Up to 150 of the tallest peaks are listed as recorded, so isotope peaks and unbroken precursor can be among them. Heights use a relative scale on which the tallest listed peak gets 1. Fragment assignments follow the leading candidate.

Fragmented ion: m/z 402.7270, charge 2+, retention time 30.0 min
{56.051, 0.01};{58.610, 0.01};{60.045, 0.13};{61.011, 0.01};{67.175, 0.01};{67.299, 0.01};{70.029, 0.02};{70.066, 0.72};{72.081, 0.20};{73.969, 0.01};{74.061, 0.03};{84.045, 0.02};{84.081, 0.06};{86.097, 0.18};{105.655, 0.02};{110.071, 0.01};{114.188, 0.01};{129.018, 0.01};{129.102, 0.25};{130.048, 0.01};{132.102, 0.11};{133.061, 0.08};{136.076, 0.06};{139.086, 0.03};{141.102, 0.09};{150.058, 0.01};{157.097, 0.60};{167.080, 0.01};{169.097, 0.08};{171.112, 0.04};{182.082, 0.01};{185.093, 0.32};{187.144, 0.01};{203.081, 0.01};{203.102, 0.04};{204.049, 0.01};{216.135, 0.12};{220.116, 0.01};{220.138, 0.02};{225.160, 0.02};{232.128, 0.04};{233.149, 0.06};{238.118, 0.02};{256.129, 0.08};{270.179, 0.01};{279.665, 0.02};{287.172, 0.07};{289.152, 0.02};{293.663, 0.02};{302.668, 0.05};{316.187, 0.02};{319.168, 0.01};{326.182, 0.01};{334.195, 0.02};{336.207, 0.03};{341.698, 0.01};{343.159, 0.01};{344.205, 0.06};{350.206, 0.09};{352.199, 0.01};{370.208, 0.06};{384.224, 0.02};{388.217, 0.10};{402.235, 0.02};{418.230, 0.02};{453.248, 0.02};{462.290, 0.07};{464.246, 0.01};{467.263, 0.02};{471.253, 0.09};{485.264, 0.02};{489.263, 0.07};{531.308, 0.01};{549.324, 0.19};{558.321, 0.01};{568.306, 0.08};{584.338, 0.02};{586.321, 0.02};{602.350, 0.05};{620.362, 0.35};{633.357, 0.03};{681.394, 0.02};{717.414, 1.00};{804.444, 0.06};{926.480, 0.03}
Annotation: 132.102 = y(1) +L, 233.149 = y(2) +T, 334.195 = y(3) +T, 462.290 = y(4) +K, 549.324 = y(5) +S, 620.362 = y(6) +A, 717.414 = y(7) +P, 185.093 = b(2) +SP, 256.129 = b(3) +A, 343.159 = b(4) +S, 471.253 = b(5) +K, 316.187 = y(3)-H2O, 531.308 = y(5)-H2O, 602.350 = y(6)-H2O, 350.206 = y(7)-H2O 2+, 167.080 = b(2)-H2O, 238.118 = b(3)-H2O, 453.248 = b(5)-H2O, 60.045 = a(1), 157.097 = a(2), 804.444 = p, 141.102 = internal-PA-CO, 169.097 = internal-PA, 203.102 = internal-TT, 216.135 = internal-SK, 287.172 = internal-ASK, 384.224 = internal-PASK, 388.217 = internal-ASKT, 418.230 = internal-SKTT, 586.321 = internal-PASKTT, 70.066 = immonium P, 74.061 = immonium T, 84.081 = immonium K-NH3, 86.097 = immonium L/I
Assignment: SPASKTTL
How sure: high
Chemical formula: C34H61N9O13
Source protein: Ribonucleoprotein PTB-binding 2 (RAVER2, Q9HCJ3)
Organism: Homo sapiens

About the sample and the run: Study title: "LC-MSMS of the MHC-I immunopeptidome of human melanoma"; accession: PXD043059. The sample was prepared from Homo sapiens. Experimental condition: extract: MHC class I immunoprecipitated peptides. The peptides were measured without protease digestion. MS instrument: orbitrap.